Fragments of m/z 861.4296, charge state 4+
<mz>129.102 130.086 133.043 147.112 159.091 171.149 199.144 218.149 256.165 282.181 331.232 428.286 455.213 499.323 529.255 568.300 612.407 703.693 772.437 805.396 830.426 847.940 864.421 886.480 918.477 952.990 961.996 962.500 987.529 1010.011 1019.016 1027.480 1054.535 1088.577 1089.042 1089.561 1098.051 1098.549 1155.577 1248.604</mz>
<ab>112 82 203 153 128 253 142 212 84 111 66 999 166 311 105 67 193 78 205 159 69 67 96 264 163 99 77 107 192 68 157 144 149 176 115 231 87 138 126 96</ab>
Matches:
- VVGVNEHEYKPELDIISNASC[Carbamidomethyl]TTNC[Carbamidomethyl]LAPLAK: near certain, 99%
PTMs: carbamidomethylation on C21 and carbamidomethylation on C25 | Molecular formula: C148H240N40O50S2 | Share of listed intensity explained: 89% | Cleavages seen: 21 of 30 | Stretches of unproven order: V4-E8, P11-D14
Matched peaks:
m/z 129.102: y1-H2O
m/z 130.086: y1-NH3
m/z 133.043: imm. C(cam)
m/z 147.112: y1
m/z 171.149: a2
m/z 199.144: b2
m/z 218.149: y2
m/z 256.165: b3
m/z 282.181: int(LAP)
m/z 331.232: y3
m/z 428.286: y4
m/z 455.213: int(PELD)
m/z 499.323: y5
m/z 568.300: int(PELDI)
m/z 612.407: y6
m/z 772.437: y7
m/z 805.396: b14 2+
m/z 864.421: b8
m/z 886.480: y8
m/z 918.477: b16 2+
m/z 952.990: b17-H2O 2+
m/z 961.996: b17 2+
m/z 962.500: b17 2+ M+1
m/z 987.529: y9
m/z 1010.011: b18-H2O 2+
m/z 1019.016: b18 2+
m/z 1027.480: b9
m/z 1054.535: b19 2+
m/z 1088.577: y10
m/z 1089.042: b20-H2O 2+
m/z 1098.051: b20 2+
m/z 1098.549: b20 2+ M+1
m/z 1155.577: b10
m/z 1248.604: y11

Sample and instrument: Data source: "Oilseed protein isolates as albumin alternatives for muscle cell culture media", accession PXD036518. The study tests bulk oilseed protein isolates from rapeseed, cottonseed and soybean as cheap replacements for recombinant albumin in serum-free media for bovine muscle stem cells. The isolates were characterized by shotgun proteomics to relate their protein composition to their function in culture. Conditions of this sample: organism: Glycine max; material: soybean protein isolate; extract: alkaline extraction, acid precipitation, soluble at pH 7.2, ultrafiltration 3 kDa. Protein digestion was performed with trypsin. Data were collected with HCD fragmentation on Orbitrap Exploris 480.